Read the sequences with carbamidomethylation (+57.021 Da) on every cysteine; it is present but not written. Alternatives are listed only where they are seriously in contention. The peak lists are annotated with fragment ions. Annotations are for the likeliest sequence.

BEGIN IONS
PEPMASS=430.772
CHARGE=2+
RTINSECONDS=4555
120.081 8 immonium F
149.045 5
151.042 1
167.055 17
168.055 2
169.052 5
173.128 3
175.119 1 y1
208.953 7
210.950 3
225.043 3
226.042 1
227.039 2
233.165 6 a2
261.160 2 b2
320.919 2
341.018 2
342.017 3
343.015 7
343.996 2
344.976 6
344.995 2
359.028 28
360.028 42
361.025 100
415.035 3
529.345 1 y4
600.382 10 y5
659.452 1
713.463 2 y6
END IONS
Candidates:
#1 FLALQIR (0.90)
Theoretical neutral mass: 859.5280 Da
Share of listed intensity explained: 11%
Protein match: Uncharacterized conserved protein (A0A0F7STM5)
Residues: 870-876
Observed mass: 859.529 Da
Order not fixed by the main ion series: L4-I6

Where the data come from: Sample source (organism): Phaffia rhodozyma. Recorded for this sample: strain: CBS 6938; genotype: wild type; material: cells; time: 12 h culture; extract: K-ε-GG ubiquitin remnant peptide enrichment. The proteins underwent trypsin digestion. Instrument = Q Exactive HF-X; fragmentation = HCD.